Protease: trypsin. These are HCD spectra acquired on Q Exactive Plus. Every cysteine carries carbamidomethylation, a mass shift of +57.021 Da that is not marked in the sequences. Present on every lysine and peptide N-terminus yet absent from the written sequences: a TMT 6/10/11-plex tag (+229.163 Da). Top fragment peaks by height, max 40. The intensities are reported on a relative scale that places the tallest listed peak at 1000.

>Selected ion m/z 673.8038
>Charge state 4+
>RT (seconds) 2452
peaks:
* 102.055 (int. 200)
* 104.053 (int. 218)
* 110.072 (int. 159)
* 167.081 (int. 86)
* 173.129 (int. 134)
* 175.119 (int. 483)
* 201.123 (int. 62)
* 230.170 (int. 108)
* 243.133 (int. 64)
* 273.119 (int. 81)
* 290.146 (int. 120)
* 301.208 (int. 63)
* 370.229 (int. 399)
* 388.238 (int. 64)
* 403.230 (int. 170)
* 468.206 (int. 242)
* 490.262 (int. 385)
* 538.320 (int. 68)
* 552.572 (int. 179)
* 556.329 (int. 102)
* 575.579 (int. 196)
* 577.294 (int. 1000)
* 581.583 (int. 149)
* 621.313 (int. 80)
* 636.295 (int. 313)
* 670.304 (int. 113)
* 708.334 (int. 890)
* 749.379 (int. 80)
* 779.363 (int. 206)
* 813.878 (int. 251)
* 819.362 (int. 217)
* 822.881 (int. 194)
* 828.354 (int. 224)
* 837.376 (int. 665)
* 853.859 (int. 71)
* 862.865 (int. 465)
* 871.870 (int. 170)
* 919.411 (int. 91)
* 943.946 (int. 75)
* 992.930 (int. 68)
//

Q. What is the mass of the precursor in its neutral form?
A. 2691.186 Da, i.e. (m/z − 1.00728) × 4.

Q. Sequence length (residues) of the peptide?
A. Length: 24 residues.

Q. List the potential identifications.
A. AS(+79.97)PALGSGHHDGSGDSLEMSSLDR
Estimated confidence: 99%
Close rivals: none

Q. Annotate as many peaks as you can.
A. y(1)+ 175.119, y(2)+ 290.146, y(3)+ 403.230, y(4)+ 490.262, y(5)+ 577.294, y(6)+ 708.334, y(7)+ 837.376, b(1)+ 301.208, b(2)+ 468.206, b(4)+ 636.295, b(5)+ 749.379, b(11)++ 670.304, b(15)++ 828.354, b(15)+++ 552.572, b(16)++ 871.870, b(16)+++ 581.583, b(18)++ 992.930, y(2)-NH3+ 273.119, y(7)-H2O+ 819.362, b(2)-H3PO4+ 370.229, b(4)-H3PO4+ 538.320, b(11)-H3PO4++ 621.313, b(15)-H3PO4++ 779.363, b(16)-H3PO4++ 822.881, b(16)-H2O++ 862.865, b(17)-H2O++ 919.411, b(18)-H3PO4++ 943.946, int SL-CO 173.129, int SL 201.123, int LE 243.133, imm E 102.055, imm M 104.053, imm H 110.072, whole tag 230.170